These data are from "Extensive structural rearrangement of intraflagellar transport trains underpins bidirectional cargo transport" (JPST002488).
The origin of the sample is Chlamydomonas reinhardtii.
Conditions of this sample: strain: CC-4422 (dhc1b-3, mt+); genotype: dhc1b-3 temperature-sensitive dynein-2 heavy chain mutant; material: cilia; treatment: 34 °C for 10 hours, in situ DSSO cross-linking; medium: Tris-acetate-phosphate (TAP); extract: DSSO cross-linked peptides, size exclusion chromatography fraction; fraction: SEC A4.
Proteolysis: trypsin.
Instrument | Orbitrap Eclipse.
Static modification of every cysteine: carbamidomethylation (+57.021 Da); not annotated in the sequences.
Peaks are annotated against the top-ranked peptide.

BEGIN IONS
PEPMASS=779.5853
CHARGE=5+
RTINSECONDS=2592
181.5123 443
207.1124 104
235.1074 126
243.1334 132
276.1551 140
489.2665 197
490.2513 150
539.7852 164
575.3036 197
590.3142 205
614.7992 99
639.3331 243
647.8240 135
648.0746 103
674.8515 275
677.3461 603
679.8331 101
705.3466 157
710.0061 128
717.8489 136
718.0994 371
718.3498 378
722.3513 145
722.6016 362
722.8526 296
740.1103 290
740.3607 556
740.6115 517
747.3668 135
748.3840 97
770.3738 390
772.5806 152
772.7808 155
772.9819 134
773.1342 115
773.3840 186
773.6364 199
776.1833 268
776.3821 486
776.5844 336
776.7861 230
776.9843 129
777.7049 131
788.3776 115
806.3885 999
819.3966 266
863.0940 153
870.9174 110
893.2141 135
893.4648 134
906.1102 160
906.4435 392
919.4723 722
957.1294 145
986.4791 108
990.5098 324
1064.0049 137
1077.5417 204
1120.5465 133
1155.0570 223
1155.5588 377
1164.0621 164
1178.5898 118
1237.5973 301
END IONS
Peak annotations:
* 276.1551 = y2 +EK
* 489.2665 = y4 +NV
* 590.3142 = y5 +T
* 677.3461 = y6 +S
* 806.3885 = y7 +E
* 919.4723 = y8 +L
* 990.5098 = y9 +A
* 1077.5417 = y10 +S
* 1178.5898 = y11 +T
* 490.2513 = b8 2+
* 539.7852 = b9 2+ +V
* 575.3036 = b10 2+ +A
* 639.3331 = b11 2+ +Q
* 674.8515 = b12 2+ +A
* 748.3840 = b13 2+ +F
* 1064.0049 = b18 2+
* 1120.5465 = b19 2+ +L
* 747.3668 = b19 3+
* 1164.0621 = b20 2+ +S
* 776.3821 = b20 3+
* 1237.5973 = b21 2+ +F
* 863.0940 = b22 3+ +I
* 906.1102 = b23 3+ +E
* 788.3776 = y7-H2O
* 819.3966 = b14-H2O 2+
* 1155.0570 = b20-H2O 2+
* 1155.5588 = b20-NH3 2+
* 776.1833 = precursor-NH3 5+
* 207.1124 = internal-SF-CO
* 235.1074 = internal-SF
* 243.1334 = internal-IE
* 906.4435 = b23 3+ iso1
Candidates, best first:
* HLRDVQTEVAQAFCEREGLSFIETSALESTNVEK (prob. 0.99)
Precursor mass error: -0.0 ppm | Share of listed intensity explained: 54% | Bonds covered: 20 of 33 | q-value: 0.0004 | From protein: Ras-related protein YPTC6 (YPTC6, Q39572) | Species: Chlamydomonas reinhardtii | Observed mass: 3892.890 Da